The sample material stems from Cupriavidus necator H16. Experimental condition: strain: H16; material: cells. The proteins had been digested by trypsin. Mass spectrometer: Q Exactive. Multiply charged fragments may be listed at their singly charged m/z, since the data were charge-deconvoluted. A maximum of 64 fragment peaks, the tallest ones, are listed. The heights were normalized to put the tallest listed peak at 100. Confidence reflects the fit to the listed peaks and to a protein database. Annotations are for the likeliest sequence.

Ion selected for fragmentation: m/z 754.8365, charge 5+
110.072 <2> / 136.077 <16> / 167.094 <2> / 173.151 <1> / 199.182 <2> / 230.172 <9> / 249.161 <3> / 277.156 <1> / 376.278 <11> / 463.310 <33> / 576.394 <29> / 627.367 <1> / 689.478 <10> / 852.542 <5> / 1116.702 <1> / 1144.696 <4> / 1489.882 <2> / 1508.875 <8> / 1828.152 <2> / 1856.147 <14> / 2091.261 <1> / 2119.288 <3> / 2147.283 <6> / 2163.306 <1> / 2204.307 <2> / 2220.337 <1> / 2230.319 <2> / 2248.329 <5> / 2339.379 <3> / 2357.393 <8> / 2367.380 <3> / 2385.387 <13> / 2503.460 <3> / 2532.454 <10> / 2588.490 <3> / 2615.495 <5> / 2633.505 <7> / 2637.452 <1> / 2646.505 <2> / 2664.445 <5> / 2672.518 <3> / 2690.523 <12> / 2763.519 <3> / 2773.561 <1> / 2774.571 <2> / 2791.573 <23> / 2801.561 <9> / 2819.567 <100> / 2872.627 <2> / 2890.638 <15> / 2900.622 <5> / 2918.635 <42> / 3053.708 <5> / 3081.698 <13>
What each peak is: 2819.567 -> b19, 2918.635 -> b20, 463.310 -> y2, 576.394 -> y3, 2791.573 -> a19, 136.077 -> imm Y, 2890.638 -> a20, 1856.147 -> b11, 3081.698 -> b21, 2385.387 -> b15, 2690.523 -> b18, 376.278 -> y1, 2532.454 -> b16, 689.478 -> y4, 2801.561 -> b19-H2O, 230.172 -> cleaved tag, 2357.393 -> a15, 2633.505 -> b17, 2147.283 -> b13, 2615.495 -> b17-H2O, 2900.622 -> b20-H2O, 3053.708 -> a21, 2248.329 -> b14, 852.542 -> y5, 1144.696 -> b6, 2119.288 -> a13, 249.161 -> internal YI-CO, 2367.380 -> b15-H2O, 2672.518 -> b18-H2O, 2230.319 -> b14-H2O, 110.072 -> imm H, 1828.152 -> a11, 2220.337 -> a14, 1116.702 -> a6, 277.156 -> internal YI
Candidate sequences:
1) [TMT6plex]-GQVLC[Carbamidomethyl]K[TMT6plex]PGSIK[TMT6plex]PH[Carbamidomethyl]THFTGEVYILSK[TMT6plex], probability 70%
Neutral mass: 3769.146 Da